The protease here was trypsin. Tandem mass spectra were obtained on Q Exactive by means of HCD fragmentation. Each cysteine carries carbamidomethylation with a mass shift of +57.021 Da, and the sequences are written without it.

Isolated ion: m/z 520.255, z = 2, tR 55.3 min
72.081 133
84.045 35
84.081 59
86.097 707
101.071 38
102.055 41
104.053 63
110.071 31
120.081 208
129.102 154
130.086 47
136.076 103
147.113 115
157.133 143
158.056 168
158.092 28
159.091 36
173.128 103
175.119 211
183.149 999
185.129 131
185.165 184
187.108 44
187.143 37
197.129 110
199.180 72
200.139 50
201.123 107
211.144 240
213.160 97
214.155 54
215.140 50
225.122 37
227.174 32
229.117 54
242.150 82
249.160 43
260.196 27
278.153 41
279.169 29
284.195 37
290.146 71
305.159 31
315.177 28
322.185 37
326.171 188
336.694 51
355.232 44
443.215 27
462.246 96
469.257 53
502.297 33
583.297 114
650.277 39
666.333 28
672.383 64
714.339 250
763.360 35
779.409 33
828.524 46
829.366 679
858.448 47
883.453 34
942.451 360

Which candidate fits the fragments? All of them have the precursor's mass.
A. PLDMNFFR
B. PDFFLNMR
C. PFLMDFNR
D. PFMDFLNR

(A)
For the b and y ions, the match counts are 9 for A, 2 for B, 2 for C and 2 for D.

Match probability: 0.99
Identified fragments: y1 at 175.119; y2 at 322.185; y3 at 469.257; y4 at 583.297; y5 at 714.339; y6 at 829.366; y7 at 942.451; b2 at 211.144; b3 at 326.171; y1-NH3 at 158.092; y2-NH3 at 305.159; a2 at 183.149; LD-CO internal at 201.123; LD internal at 229.117; imm(L/I) at 86.097; imm(M) at 104.053; imm(F) at 120.081